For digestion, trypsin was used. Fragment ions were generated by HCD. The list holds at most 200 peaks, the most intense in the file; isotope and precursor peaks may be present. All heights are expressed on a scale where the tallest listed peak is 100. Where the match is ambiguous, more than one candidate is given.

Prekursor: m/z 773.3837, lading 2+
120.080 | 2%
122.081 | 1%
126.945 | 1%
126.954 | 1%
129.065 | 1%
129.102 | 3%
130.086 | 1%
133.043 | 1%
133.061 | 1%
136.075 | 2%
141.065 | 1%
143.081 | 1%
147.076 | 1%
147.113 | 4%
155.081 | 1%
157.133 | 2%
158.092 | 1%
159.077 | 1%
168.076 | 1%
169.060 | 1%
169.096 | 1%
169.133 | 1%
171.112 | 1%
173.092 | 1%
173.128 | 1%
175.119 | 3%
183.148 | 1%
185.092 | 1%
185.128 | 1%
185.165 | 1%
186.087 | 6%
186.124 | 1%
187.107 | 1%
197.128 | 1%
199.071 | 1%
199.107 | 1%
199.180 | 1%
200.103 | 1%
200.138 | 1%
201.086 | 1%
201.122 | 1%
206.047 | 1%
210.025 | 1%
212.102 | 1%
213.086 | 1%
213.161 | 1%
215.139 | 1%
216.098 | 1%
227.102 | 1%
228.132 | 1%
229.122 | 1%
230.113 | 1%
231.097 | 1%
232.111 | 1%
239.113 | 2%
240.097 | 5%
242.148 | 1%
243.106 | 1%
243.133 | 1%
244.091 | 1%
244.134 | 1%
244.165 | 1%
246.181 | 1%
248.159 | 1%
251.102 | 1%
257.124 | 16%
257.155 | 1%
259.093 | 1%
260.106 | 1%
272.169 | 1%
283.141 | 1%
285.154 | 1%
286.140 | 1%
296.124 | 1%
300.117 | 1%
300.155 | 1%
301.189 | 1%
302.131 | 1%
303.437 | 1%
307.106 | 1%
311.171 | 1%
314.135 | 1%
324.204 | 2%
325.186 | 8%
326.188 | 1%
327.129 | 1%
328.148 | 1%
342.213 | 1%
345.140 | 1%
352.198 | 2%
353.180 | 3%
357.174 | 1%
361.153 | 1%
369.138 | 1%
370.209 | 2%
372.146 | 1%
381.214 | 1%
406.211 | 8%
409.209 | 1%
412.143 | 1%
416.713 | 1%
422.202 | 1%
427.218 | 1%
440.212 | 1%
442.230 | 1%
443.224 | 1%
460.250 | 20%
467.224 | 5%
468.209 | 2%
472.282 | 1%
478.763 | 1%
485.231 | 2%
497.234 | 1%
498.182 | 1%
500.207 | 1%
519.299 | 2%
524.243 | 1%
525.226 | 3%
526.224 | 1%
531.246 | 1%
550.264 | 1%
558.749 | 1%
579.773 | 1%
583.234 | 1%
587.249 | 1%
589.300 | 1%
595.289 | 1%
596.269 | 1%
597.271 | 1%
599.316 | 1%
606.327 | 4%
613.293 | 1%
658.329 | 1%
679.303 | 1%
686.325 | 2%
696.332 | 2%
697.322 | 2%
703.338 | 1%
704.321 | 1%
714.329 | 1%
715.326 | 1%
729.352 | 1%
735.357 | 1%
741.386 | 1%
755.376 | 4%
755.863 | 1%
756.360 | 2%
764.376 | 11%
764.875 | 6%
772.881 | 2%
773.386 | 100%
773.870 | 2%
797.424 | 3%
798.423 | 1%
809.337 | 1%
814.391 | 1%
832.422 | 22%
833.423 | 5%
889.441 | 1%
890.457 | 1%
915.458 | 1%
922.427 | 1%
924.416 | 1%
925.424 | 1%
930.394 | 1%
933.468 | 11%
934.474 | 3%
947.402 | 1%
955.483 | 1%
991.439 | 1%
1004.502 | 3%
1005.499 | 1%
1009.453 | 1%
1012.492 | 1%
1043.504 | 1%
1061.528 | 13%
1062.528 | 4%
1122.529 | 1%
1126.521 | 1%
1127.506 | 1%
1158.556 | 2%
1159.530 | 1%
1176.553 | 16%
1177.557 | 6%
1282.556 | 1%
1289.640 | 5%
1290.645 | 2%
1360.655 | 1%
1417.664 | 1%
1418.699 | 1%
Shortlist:
  QGAIN(+0.98)GATPESIC(+57.02)VK [almost certain, 99%]
Modified residues: deamidation on N5 and carbamidomethylation on C13
Formula: C64H108N18O24S
Calculated mass: 1544.7505 Da
Error: +1.5 ppm
Order not shown by the fragments: Q1-G2, P9-E10
Ions assigned: internal GA = 129.065; y1-H2O = 129.102; y1-NH3 = 130.086; imm. C(cam) = 133.043; y1 = 147.113; internal AT-H2O = 155.081; internal AI-CO = 157.133; a2 = 158.092; b2-H2O = 168.076; b2-NH3 = 169.060; internal TP-CO = 171.112; internal AT = 173.092; internal SI-CO = 173.128; internal AI = 185.128; b2 = 186.087; internal TP = 199.107; internal SI = 201.122; internal GAT-H2O = 212.102; internal PE = 227.102; internal GAT = 230.113; internal C(+57.02)V-CO = 232.111; b3-H2O = 239.113; b3-NH3 = 240.097; internal GAI = 242.148; internal N(+0.98)GA = 244.091; y2 = 246.181; b3 = 257.124; internal C(+57.02)V = 260.106; internal IN(+0.98)G = 286.140; internal PES-H2O = 296.124; internal AIN(+0.98) = 300.155; internal PES = 314.135; internal TPE = 328.148; a4 = 342.213; internal N(+0.98)GAT = 345.140; b4-H2O = 352.198; b4-NH3 = 353.180; internal GAIN(+0.98) = 357.174; internal SIC(+57.02) = 361.153; b4 = 370.209; y3 = 406.211; y7 2+ = 416.713; internal PESI = 427.218; b5-H2O = 467.224; b5-NH3 = 468.209; b5 = 485.231; y4 = 519.299; b6-H2O = 524.243; b6-NH3 = 525.226; y11-H2O 2+ = 579.773; internal PESIC(+57.02) = 587.249; y5-NH3 = 589.300; b7-NH3 = 596.269; b7-NH3 isotope = 597.271; y5 = 606.327; b7 = 613.293; b8-H2O = 696.332; p-H2O 2+ = 764.376; p-H2O 2+ isotope = 764.875; p 2+ = 773.386; y7 = 832.422; y7 isotope = 833.423; y8-H2O = 915.458; b10-H2O = 922.427; y8 = 933.468; y8 isotope = 934.474; y9 = 1004.502; y9 isotope = 1005.499; b11-H2O = 1009.453; y10 = 1061.528; y10 isotope = 1062.528; b12-H2O = 1122.529; y11-NH3 = 1159.530; y11 = 1176.553; y11 isotope = 1177.557; y12 = 1289.640; y12 isotope = 1290.645